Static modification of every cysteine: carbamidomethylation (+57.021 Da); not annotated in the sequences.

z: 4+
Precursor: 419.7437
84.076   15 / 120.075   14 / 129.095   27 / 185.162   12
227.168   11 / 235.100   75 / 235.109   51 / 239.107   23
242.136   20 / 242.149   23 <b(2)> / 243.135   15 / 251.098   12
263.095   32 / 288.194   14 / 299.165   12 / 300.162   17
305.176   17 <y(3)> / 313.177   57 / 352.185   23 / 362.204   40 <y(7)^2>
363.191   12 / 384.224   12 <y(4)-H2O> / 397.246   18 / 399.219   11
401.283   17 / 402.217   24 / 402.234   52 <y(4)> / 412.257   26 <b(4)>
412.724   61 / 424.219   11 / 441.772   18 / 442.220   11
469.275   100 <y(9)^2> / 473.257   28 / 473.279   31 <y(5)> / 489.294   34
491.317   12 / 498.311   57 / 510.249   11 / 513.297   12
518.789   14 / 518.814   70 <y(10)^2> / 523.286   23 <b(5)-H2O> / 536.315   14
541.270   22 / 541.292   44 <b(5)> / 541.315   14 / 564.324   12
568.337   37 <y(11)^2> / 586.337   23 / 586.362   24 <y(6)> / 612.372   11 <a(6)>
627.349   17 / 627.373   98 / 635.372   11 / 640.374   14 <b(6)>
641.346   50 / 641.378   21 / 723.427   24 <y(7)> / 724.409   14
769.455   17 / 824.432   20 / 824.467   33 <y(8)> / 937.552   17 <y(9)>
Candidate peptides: {"LQAVEVVITHLAPGTK": 0.99}
PTMs: none | Elemental formula: C76H130N20O22 | Calculated monoisotopic mass: 1674.9669 Da | Error: -12.6 ppm | Matched intensity: 35% | Bonds covered: 11 of 15 | Source protein: Calcium-regulated heat-stable protein 1 (CARHSP1, Q9Y2V2) | Position in protein: 121-136 | Protein's organism: Homo sapiens | Order not fixed by the main ion series: L1-Q2, A3-V4, G14-K16

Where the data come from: In terms of species, the sample is from Homo sapiens. Sample details: strain: induced pluripotent stem cell line 606A1, passage 46; material: cell lysate. The protein sample was treated with trypsin for digestion. Instrument of acquisition: TripleTOF 5600.